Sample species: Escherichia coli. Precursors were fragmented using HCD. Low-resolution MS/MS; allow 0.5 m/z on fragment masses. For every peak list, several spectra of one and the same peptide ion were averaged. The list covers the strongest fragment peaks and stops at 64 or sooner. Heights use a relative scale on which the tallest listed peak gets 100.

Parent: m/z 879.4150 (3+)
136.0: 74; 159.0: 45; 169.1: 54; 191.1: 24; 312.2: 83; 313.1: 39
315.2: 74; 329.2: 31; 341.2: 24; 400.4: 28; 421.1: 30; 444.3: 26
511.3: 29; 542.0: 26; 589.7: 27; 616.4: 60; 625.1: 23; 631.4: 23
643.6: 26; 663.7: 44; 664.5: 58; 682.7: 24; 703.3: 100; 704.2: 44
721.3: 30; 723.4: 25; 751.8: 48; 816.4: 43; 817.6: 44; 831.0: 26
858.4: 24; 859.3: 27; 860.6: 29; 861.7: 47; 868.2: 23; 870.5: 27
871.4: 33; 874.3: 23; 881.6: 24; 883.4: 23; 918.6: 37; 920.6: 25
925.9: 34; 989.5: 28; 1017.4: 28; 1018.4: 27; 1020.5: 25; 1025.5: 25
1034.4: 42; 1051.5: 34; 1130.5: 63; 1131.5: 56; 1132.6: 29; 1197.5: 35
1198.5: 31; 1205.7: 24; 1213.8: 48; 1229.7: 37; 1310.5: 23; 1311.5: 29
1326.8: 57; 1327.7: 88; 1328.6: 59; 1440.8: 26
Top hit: AFAEENWWYLPVDAQLSGDEPAK
Estimated confidence: fairly confident
Mods: none
Molecular formula: C122H170N28O38
Intensity explained: 37%
Source protein: Tetraacyldisaccharide 4'-kinase (lpxK, P27300)
Protein positions: 294-316
Residues the ladder does not order: A1-W8, D13-Q15, G18-D19, P21-K23
Fragment assignments:
315.2	y3
444.3	y4
616.4	y6
703.3	y7
816.4	y8
1130.5	y11
1229.7	y12
1326.8	y13
663.7	y13++
1034.4	b8
1197.5	b9
1310.5	b10
1017.4	b8-NH3
191.1	a2
136.0	Y immonium
159.0	W immonium
704.2	y7 isotope
1131.5	y11 isotope
1198.5	b9 isotope